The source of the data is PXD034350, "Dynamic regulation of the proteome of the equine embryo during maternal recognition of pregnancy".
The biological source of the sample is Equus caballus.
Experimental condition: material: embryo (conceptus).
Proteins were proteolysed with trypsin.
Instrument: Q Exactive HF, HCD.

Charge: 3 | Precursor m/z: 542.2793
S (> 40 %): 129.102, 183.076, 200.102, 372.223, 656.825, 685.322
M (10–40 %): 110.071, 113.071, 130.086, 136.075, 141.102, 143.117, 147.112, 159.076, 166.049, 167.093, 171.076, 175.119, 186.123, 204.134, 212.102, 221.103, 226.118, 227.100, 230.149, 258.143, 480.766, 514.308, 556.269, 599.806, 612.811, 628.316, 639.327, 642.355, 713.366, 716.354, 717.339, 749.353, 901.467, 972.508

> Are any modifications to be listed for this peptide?
Nope.

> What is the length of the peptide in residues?
17 residues.

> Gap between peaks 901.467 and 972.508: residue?
Between the peaks lies a gap of 71.041, matching alanine (A), for which the residue mass is 71.037.

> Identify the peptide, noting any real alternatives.
- AQLGGPEAGKSEQPGAK, firm, 99%

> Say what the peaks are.
y1-H2O 129.10, y1-NH3 130.09, y1 147.11, b2-NH3 183.08, internal GK 186.12, b2 200.10, internal GGP 212.10, internal QP 226.12, internal PE 227.10, y3-NH3 258.14, y4 372.22, y12²⁺ 599.81, y13²⁺ 628.32, y14²⁺ 656.83, y15²⁺ 713.37, y7 716.35, y9 901.47, y10 972.51

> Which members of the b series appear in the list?
b2.